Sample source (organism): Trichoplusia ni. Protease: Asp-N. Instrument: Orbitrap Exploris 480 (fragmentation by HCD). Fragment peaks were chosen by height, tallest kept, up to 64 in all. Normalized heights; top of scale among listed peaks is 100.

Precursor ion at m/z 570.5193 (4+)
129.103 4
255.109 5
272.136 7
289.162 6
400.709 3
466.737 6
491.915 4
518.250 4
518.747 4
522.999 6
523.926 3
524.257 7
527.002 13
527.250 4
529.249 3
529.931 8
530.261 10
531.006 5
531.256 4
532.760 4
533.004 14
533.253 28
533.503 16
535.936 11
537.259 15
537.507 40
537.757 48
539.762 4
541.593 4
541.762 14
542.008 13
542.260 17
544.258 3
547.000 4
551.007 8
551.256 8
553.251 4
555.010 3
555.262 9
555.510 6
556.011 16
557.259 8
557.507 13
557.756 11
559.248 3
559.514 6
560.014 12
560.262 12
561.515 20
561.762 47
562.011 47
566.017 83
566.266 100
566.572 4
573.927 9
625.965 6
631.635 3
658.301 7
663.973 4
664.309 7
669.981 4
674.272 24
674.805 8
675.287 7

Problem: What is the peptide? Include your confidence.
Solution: {"DRAESDKERMETRDRDRN": "99%"}

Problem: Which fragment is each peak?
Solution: 255.11 [b2-17], 272.14 [b2], 289.16 [y2], 466.74 [y7^2], 531.26 [y8^2], 535.94 [y12^3], 541.76 [y17^4], 542.01 [y17^4 M+1], 542.26 [y17^4 M+2], 544.26 [b9^2], 559.25 [b5], 566.02 [prec-18^4], 566.27 [prec-17^4], 573.93 [b14^3], 625.97 [b15^3], 658.30 [y5-17], 664.31 [b16^3], 669.98 [y16^3], 674.27 [b6]